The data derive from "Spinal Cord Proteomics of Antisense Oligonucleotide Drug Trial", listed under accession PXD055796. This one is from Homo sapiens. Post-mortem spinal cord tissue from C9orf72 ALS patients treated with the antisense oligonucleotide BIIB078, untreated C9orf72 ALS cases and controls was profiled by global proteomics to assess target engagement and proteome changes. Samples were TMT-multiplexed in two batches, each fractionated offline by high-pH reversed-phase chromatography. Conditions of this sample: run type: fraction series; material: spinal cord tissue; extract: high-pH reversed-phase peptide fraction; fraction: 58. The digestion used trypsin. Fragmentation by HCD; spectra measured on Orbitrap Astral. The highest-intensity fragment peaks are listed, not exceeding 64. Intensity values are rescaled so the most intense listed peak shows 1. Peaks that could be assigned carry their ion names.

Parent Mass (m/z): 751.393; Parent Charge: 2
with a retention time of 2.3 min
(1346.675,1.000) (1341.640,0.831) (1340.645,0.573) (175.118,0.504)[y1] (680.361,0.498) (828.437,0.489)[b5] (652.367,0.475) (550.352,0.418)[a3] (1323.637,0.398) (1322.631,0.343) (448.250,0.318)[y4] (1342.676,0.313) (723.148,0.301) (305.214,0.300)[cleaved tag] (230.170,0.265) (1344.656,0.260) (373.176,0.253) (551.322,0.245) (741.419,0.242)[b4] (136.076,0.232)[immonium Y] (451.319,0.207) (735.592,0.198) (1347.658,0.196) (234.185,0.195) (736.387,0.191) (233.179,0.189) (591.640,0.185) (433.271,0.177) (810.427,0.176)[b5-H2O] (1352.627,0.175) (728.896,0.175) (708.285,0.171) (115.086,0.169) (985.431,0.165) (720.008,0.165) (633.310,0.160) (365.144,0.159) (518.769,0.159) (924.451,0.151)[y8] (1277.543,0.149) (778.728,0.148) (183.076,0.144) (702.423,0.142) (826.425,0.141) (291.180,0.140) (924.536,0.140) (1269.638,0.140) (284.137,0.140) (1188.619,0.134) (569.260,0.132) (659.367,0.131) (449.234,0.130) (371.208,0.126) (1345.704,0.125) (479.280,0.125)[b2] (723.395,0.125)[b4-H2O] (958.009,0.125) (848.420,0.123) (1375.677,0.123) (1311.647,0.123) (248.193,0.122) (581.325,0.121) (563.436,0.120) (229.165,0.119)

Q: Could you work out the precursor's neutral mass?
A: Taking the proton mass 1.00728 off the m/z and then multiplying by 2 gives 1500.771 Da.

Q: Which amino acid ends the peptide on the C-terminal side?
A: Arginine (R)

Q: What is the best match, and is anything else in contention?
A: [TMTpro]-SSVYSPESSVR, 0.99